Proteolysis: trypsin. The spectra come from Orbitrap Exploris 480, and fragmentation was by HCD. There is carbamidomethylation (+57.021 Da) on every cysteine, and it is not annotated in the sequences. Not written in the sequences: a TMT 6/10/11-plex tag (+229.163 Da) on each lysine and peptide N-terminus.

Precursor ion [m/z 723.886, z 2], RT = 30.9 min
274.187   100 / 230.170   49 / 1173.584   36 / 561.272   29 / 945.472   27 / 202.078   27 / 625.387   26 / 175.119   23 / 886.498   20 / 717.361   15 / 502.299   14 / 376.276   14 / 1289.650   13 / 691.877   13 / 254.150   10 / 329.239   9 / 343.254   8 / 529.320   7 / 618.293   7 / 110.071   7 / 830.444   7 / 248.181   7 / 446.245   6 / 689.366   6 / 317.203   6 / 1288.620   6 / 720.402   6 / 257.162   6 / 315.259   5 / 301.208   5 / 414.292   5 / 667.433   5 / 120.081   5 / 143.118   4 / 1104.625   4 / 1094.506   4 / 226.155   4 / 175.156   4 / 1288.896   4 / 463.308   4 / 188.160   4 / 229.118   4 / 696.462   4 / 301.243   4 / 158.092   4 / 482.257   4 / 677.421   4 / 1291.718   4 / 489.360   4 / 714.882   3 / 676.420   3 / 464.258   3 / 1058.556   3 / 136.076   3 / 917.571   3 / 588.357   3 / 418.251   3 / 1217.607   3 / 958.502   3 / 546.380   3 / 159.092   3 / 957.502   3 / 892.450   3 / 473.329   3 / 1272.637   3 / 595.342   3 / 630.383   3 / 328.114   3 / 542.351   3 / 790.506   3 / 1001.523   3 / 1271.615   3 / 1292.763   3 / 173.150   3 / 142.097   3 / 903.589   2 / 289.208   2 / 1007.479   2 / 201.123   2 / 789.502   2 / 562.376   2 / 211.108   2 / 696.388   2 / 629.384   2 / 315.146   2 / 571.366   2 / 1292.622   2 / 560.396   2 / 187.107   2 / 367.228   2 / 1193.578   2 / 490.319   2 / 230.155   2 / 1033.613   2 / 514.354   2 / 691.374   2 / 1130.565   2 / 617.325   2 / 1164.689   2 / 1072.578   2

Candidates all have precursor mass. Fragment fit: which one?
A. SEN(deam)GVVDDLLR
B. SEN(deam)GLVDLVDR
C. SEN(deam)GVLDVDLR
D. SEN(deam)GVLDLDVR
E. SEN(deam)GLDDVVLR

D - SEN(deam)GVLDLDVR.

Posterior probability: 0.99
Fragment ions: y1 +R 175.119 | y2 +V 274.187 | y4 +LD 502.299 | y5 +D 617.325 | y8 +GVL 886.498 | y9 +N(deam) 1001.523 | y10 +E 1130.565 | b1 +S 317.203 | b2 +E 446.245 | b3 +N(deam) 561.272 | b4 +G 618.293 | b5 +V 717.361 | b6 +L 830.444 | b7 +D 945.472 | b8 +L 1058.556 | b9 +D 1173.584 | y1-NH3 158.092 | y2-NH3 257.162 | a1 289.208 | a2 418.251 | a5 689.366 | parent-H2O^2+ 714.882 | internal LD-CO 201.123 | internal LD 229.118 | intact tag 230.170